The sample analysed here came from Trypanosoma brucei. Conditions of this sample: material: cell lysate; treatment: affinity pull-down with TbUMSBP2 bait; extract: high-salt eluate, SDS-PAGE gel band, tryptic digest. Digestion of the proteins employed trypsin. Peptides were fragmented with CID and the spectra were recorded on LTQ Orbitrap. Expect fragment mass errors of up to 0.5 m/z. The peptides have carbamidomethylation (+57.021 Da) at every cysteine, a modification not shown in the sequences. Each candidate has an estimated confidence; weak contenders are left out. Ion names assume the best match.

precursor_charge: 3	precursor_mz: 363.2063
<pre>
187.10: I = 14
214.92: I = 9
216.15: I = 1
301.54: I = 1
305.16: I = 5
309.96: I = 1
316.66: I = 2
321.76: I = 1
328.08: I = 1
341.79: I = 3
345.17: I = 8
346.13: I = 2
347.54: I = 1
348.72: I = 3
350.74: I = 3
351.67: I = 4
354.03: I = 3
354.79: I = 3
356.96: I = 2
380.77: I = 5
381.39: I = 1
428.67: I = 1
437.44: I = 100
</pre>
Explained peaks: 437.44 is y7^2 | 187.10 is a2 | 214.92 is b2 | 380.77 is y6^2 | 350.74 is b6^2
Proposed peptide: DVIQEDIKK (90%)
Mods: none
Precursor error: +4.6 ppm
From protein: Paraflagellar rod component, putative (Tb11.01.5100, Q382I7)
Location: 277-285